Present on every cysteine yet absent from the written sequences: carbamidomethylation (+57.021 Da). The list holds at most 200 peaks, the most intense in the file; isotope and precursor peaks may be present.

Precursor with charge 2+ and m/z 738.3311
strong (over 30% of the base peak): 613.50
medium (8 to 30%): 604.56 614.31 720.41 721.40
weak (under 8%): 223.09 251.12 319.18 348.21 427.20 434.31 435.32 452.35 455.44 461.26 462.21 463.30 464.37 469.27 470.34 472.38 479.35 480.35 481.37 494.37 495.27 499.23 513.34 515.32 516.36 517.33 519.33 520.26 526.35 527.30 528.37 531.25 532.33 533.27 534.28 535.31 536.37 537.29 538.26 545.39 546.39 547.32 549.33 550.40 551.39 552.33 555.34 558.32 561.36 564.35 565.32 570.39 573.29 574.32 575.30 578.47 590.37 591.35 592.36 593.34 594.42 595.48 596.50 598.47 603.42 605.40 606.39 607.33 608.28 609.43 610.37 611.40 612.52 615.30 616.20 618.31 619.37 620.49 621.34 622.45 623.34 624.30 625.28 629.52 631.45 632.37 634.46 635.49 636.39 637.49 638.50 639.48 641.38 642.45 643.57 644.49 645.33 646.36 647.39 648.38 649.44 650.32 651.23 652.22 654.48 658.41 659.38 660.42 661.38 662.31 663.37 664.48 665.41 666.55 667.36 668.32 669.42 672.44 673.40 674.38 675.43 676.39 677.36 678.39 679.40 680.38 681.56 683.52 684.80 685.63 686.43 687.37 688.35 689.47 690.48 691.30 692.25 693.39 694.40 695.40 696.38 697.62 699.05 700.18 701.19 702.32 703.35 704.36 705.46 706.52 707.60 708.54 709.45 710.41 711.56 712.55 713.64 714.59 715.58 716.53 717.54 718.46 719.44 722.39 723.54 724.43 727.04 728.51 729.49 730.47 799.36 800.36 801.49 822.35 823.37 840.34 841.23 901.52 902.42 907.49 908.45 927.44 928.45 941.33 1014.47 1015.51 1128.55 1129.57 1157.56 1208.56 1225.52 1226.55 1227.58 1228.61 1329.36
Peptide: SYPNSQYTTDATK (confident, 99%)
PTMs: none; Molecular formula: C63H94N16O25; Calculated monoisotopic mass: 1474.6576 Da; Precursor mass error: -6.7 ppm; Intensity explained: 40%; Bond coverage: 2 of 12; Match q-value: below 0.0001; Observed mass: 1474.648 Da; Order not shown by the fragments: S1-Y2, P3-Q6, Y7-K13
Peak annotations: y7 (799.36); y11 (1225.52); y11++ (613.50); y11-H2O++ (604.56); y7 iso1 (800.36); y11 iso1 (1226.55)

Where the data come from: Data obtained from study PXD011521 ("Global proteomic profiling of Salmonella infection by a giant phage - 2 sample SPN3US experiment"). The sample was digested using trypsin. Spectra from LTQ Orbitrap Velos. Fragment masses are of low resolution, good to about 0.5 m/z.